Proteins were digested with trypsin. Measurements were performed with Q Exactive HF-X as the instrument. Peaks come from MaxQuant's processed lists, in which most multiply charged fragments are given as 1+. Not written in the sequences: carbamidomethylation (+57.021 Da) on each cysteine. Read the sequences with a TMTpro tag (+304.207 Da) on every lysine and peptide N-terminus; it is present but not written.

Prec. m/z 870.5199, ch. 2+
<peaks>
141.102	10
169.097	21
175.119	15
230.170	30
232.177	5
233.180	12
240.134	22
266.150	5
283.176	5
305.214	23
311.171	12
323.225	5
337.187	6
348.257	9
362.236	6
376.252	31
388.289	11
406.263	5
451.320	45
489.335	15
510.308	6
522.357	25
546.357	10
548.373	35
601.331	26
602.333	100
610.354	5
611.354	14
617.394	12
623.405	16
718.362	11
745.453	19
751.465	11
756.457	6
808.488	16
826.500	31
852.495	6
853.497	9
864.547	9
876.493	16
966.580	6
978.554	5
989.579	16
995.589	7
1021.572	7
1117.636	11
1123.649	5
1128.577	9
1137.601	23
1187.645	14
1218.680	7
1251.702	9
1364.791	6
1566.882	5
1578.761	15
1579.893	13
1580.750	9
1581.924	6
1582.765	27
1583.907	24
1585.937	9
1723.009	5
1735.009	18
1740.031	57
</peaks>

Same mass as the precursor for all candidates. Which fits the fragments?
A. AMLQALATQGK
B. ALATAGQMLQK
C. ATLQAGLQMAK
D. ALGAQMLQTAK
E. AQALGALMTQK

D. b and y ions matched: 4 for A, 5 for B, 5 for C, 18 for D and 5 for E.

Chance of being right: 99%
Assignments:
305.214,tag ion
348.257,a1
376.252,b1
451.320,y1
489.335,b2
522.357,y2
546.357,b3
617.394,b4
623.405,y3
745.453,b5
751.465,y4
864.547,y5
876.493,b6
978.554,y6-NH3
989.579,b7
995.589,y6
1117.636,b8
1123.649,y7
1218.680,b9
1251.702,y9
1364.791,y10
1740.031,precursor